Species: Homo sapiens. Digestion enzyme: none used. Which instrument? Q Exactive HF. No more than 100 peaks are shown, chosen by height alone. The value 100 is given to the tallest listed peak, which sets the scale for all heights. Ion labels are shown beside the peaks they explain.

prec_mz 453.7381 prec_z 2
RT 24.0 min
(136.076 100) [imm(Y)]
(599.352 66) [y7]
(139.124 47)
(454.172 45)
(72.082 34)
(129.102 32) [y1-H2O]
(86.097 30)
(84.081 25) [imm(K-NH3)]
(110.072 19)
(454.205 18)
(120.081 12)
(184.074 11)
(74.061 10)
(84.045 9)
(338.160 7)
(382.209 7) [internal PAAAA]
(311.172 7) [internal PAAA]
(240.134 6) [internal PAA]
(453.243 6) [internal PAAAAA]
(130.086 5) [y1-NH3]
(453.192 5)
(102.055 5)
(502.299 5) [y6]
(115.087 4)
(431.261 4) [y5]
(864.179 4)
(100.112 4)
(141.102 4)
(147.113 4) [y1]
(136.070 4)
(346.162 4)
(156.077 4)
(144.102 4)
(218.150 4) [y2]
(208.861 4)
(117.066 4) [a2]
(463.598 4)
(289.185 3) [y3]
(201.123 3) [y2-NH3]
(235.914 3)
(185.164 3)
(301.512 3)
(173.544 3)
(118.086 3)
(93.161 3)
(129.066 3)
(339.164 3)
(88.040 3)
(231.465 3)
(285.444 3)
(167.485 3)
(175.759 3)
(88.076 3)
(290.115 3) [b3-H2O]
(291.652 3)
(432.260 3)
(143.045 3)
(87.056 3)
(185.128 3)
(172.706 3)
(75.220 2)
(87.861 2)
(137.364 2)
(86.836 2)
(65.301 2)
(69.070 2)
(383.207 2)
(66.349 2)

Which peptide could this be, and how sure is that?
{"GSYPAAAAAK": "99%"}

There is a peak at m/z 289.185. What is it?
Assignment for m/z 289.185: y3, i.e. the last 3 residues (AAK), charge 1+.

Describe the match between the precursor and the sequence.
Theoretical m/z = 453.7376, thus error = +1.1 ppm.

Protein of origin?
Latent-transforming growth factor beta-binding protein 2 (LTBP2, Q14767), residues 58 to 67.